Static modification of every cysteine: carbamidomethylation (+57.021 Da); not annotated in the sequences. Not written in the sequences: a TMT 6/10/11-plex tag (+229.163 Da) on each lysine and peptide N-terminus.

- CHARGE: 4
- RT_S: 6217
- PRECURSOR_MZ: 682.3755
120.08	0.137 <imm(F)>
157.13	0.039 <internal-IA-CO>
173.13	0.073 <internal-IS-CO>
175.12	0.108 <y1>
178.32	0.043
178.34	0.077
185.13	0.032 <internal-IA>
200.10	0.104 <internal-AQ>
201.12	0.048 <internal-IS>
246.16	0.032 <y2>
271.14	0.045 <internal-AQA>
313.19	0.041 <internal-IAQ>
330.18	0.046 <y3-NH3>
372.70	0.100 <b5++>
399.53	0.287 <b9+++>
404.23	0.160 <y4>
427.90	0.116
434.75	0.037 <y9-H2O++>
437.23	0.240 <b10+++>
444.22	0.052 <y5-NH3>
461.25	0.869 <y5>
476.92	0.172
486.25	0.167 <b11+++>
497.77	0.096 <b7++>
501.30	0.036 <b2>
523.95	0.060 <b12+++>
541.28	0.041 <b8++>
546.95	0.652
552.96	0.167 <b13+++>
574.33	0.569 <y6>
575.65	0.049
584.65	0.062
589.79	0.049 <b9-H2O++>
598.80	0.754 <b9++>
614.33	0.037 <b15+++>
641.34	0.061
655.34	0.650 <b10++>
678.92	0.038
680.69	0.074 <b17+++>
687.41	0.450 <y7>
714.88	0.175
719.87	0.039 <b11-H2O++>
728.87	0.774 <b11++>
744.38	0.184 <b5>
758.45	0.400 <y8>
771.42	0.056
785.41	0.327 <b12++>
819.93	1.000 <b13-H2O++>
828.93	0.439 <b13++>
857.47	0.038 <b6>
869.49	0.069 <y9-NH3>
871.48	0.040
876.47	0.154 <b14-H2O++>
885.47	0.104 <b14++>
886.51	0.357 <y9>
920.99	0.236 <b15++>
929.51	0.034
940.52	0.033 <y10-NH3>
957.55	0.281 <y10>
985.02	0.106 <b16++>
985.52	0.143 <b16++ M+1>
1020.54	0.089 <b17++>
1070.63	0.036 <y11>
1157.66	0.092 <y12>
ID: RDGADIHSDLFISIAQALLGGTAR
ID confidence: 99%
Formula: C116[13C]4H197N34[15N]O37 | Monoisotopic mass: 2725.4714 Da | Precursor error: +0.5 ppm | Explained intensity: 87% | Cleavages seen: 19 of 23 | Organism: Homo sapiens | Observed mass: 2725.473 Da | Stretches of unproven order: R1-D2, G3-D5, G21-T22

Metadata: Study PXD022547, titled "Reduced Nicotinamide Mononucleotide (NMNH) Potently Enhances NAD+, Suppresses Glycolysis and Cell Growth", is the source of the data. Species of origin: Homo sapiens. Sample details: material: cultured cells. Digestion protease: trypsin. Mass spectrometer: Orbitrap Fusion Lumos. Fragmentation method: HCD.